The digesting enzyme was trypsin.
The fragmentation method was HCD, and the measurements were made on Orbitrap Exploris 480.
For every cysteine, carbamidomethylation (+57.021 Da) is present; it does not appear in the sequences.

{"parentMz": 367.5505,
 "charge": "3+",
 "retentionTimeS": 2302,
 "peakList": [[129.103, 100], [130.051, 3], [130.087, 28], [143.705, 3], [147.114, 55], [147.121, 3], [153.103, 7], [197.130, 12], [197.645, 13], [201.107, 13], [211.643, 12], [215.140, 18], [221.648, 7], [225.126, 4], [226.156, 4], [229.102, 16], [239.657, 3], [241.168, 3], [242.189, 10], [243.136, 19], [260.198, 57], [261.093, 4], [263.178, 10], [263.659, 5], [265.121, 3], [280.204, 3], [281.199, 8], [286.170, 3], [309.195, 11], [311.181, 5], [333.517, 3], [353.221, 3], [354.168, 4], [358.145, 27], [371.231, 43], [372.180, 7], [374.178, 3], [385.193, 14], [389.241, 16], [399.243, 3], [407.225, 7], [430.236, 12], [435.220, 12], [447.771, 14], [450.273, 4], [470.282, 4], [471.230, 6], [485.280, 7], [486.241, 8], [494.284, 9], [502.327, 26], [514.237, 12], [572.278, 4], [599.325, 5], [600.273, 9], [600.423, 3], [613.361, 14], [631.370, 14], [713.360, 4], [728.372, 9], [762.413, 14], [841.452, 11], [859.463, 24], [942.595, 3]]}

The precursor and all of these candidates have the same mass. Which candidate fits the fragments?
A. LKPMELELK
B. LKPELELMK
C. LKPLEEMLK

LKPMELELK, candidate A.

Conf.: very high
Assigned peaks:
129.103 → y(1)-H2O
130.087 → y(1)-NH3
147.114 → y(1)
201.107 → int. PM-CO
215.140 → int. EL-CO
225.126 → int. EL-H2O
226.156 → int. KP
229.102 → int. PM
242.189 → b(2)
243.136 → int. EL
260.198 → y(2)
261.093 → int. ME
354.168 → int. ELE-H2O
358.145 → int. PME
371.231 → y(3)-H2O
372.180 → int. ELE
374.178 → int. MEL
389.241 → y(3)
430.236 → y(7) 2+
470.282 → b(4)
471.230 → int. PMEL
485.280 → y(8)-H2O 2+
486.241 → int. KPME
494.284 → y(8) 2+
502.327 → y(4)
599.325 → b(5)
600.273 → int. PMELE
613.361 → y(5)-H2O
631.370 → y(5)
713.360 → int. PMELEL
762.413 → y(6)
841.452 → b(7)
859.463 → y(7)